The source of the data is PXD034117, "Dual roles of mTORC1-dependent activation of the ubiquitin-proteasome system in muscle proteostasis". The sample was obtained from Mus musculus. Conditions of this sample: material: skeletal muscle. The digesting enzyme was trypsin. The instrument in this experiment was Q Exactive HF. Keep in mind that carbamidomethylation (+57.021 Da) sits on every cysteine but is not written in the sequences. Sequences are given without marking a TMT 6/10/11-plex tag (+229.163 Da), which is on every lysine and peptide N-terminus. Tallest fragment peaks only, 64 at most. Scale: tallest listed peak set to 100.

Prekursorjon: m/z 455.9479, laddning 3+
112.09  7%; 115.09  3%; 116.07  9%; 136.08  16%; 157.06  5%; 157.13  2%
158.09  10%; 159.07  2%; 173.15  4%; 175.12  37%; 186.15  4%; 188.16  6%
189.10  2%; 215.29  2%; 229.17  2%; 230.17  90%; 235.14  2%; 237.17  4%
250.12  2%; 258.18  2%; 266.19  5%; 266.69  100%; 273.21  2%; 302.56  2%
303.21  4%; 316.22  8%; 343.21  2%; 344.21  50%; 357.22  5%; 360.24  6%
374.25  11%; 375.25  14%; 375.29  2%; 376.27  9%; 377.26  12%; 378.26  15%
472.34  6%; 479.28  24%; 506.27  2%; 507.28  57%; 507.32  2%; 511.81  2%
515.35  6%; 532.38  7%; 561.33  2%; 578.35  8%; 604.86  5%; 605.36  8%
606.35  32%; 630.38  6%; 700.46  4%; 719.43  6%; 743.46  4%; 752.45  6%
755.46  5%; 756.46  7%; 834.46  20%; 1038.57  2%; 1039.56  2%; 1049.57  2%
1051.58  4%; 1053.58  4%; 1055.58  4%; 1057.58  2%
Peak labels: 175.12 [y1 +R]; 532.38 [y2 +K]; 266.69 [y2++]; 511.81 [y6++]; 344.21 [b1 +N]; 507.28 [b2 +Y]; 606.35 [b3 +V]; 719.43 [b4 +I]; 834.46 [b5 +D]; 158.09 [y1-NH3]; 515.35 [y2-NH3]; 258.18 [y2-NH3++]; 630.38 [y3-NH3]; 743.46 [y4-NH3]; 316.22 [a1]; 479.28 [a2]; 578.35 [a3]; 112.09 [imm R-NH3]; 136.08 [imm Y]; 230.17 [whole tag]
Likeliest peptide: NYVIDKR
Assignment confidence: very strong
Mods: only the fixed ones
Formula: C56[13C]8H106N14[15N]2O16
Monoisotopic mass: 1364.8182 Da
Precursor error: +2.7 ppm
Backbone bonds with an ion: 6 of 6
Protein: Titin (Ttn, A2ASS6)
Residues the ladder does not order: none